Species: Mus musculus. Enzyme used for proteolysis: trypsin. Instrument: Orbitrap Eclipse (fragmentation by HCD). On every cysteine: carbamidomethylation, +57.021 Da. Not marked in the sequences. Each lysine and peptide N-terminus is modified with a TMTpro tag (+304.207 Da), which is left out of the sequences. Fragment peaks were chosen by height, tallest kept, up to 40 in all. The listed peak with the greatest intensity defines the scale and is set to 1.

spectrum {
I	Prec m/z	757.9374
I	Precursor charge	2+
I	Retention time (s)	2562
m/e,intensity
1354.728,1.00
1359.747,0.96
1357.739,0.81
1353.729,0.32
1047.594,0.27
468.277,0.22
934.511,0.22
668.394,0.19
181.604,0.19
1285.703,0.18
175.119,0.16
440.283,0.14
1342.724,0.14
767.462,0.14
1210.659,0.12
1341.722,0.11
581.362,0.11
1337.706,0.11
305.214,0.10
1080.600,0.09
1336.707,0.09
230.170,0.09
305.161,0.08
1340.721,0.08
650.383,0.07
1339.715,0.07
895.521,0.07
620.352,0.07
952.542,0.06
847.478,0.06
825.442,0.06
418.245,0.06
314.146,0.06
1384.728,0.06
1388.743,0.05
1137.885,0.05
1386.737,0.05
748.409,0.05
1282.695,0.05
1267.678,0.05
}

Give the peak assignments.
175.12  y1
305.16  y2-NH3
305.21  tag ion
314.15  internal QGQ
418.25  y3-NH3
440.28  a1
468.28  b1
581.36  b2
620.35  y5
650.38  b3-H2O
668.39  b3
748.41  y6
767.46  b4
847.48  y7
895.52  b5
934.51  y8
952.54  b6
1047.59  y9
1080.60  b7

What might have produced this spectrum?
YLSVQGQLFR
Match confidence: 0.99

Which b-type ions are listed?
b1, b2, b3, b4, b5, b6 and b7.